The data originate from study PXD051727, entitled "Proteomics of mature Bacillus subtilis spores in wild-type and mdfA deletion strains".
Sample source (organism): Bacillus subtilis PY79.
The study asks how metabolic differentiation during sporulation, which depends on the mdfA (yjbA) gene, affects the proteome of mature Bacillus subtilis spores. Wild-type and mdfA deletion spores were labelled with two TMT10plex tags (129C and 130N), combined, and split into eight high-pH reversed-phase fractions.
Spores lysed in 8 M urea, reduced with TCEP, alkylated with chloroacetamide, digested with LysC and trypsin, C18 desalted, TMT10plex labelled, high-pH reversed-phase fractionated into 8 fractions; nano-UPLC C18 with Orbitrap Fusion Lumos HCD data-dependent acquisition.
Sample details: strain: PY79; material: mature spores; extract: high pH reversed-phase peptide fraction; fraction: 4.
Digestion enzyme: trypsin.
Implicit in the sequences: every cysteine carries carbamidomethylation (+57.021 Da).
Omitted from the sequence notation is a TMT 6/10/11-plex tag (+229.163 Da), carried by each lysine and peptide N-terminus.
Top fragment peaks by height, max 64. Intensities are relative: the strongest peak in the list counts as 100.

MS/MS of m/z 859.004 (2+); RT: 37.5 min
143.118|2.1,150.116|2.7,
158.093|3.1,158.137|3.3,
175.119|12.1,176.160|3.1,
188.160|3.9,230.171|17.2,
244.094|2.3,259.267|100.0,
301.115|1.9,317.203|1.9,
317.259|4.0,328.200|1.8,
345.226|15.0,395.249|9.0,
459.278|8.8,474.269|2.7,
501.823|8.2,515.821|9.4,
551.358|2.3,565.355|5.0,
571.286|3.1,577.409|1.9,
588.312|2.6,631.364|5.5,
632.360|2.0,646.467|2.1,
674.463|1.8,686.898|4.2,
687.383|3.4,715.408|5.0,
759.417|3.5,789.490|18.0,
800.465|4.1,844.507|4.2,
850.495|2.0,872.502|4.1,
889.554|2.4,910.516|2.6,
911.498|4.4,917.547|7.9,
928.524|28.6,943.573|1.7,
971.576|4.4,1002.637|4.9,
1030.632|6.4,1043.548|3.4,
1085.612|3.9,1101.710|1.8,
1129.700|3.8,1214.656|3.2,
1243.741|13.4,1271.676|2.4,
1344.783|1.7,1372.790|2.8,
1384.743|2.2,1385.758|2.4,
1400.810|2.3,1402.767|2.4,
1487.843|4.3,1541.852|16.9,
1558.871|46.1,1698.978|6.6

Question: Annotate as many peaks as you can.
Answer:
  175.12 y1
  345.23 y3
  474.27 y4
  588.31 y5
  687.38 y6
  800.47 y7
  928.52 y8
  1043.55 y9
  1400.81 y10
  317.20 b1
  674.46 b2
  789.49 b3
  917.55 b4
  1030.63 b5
  515.82 b5 2+
  1129.70 b6
  565.36 b6 2+
  1243.74 b7
  1372.79 b8
  686.90 b8 2+
  715.41 b9 2+
  158.09 y1-NH3
  328.20 y3-NH3
  571.29 y5-NH3
  910.52 y8-H2O
  911.50 y8-NH3
  646.47 a2
  889.55 a4
  1002.64 a5
  1101.71 a6
  850.50 precursor-NH3 2+
  301.12 internal-NEG
  230.17 intact tag

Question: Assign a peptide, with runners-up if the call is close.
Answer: SKDQLVNEGIR
Chance of being right: 99%

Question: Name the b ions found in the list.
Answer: b1, b2, b3, b4, b5, b6, b7, b8 and b9.

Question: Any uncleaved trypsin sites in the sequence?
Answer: Missed sites: 1, after K2.